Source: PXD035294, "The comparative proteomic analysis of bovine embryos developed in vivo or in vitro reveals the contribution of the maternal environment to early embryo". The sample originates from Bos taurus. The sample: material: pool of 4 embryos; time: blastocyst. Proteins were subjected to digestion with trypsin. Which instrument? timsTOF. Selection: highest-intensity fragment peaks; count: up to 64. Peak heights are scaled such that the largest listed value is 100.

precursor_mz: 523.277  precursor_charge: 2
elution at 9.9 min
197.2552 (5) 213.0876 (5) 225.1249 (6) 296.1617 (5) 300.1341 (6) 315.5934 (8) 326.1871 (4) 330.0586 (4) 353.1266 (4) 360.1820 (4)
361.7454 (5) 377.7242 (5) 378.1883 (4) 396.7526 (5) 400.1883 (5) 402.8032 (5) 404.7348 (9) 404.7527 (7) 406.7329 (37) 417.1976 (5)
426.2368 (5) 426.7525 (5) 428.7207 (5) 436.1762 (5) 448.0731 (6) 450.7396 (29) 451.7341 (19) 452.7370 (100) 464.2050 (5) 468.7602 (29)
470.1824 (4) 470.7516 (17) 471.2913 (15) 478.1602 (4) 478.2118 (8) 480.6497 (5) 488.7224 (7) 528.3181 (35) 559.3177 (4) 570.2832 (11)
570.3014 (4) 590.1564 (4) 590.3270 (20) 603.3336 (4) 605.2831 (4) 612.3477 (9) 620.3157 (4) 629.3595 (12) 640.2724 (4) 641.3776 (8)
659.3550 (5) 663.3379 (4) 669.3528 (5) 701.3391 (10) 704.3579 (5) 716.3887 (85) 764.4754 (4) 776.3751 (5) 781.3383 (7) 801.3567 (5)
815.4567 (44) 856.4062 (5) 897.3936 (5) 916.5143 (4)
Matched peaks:
213.0876,b2-H2O
417.1976,b4
471.2913,y4
528.3181,y5
629.3595,y6
716.3887,y7
815.4567,y8
916.5143,y9
Proposed sequence: ETVSTGPQVK [high]
Calculated mass: 1044.5451 Da | Backbone bonds with an ion: 6 of 9 | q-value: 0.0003 | Source protein: Zinc finger CCCH-type containing 18 (ZC3H18, G3MX37) | Protein's organism: Bos taurus | Residues whose order the peaks leave open: P7-K10